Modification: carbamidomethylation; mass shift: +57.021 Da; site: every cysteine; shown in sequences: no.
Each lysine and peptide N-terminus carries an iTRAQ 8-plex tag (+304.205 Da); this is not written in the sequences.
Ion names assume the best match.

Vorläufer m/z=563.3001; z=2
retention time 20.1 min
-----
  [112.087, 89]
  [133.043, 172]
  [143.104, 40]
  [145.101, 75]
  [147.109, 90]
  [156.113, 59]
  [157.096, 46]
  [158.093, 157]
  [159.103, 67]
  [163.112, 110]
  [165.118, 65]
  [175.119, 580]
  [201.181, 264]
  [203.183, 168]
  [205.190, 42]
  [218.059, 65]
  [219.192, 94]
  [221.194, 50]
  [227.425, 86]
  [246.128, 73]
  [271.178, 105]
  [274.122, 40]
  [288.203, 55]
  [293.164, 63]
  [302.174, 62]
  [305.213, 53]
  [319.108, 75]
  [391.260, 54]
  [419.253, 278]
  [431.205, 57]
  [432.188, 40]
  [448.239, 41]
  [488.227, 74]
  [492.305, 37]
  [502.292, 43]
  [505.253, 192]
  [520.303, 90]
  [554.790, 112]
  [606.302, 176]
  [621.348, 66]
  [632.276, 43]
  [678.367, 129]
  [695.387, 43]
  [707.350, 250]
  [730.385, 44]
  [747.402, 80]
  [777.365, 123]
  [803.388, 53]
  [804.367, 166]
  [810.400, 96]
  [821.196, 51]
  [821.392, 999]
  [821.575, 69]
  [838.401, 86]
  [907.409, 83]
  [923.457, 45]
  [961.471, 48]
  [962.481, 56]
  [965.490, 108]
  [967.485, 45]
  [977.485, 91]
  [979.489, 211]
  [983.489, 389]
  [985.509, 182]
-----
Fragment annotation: 175.119 (y1), 288.203 (y2), 448.239 (y3), 505.253 (y4), 606.302 (y5), 707.350 (y6), 419.253 (b1), 520.303 (b2), 621.348 (b3), 678.367 (b4), 838.401 (b5), 158.093 (y1-NH3), 271.178 (y2-NH3), 431.205 (y3-NH3), 488.227 (y4-NH3), 502.292 (b2-H2O), 391.260 (a1), 492.305 (a2), 554.790 (precursor-NH3²⁺), 218.059 (int. GC), 246.128 (int. CL-CO), 274.122 (int. CL), 319.108 (int. TGC), 432.188 (int. TGCL), 112.087 (imm R-NH3), 133.043 (imm C(cam)), 305.213 (intact tag)
Peptide: NTTGCLR (confidence 0.99)
Monoisotopic mass: 1124.5915 Da
Intensity explained: 42%
Bonds covered: 6 of 6
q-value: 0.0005
From protein: Plakophilin 4 (PKP4, A0A452F4V1)
Organism: Capra hircus
Order not fixed by the main ion series: none

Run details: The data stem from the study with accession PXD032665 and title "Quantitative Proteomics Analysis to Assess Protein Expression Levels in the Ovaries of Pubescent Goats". The analysed material came from Capra hircus. The sample: strain: Anhui white goat; material: ovary; itraq mix: prepubertal and pubertal ovaries. Protease used: trypsin. The mass spectrometer used for acquisition was Q Exactive HF.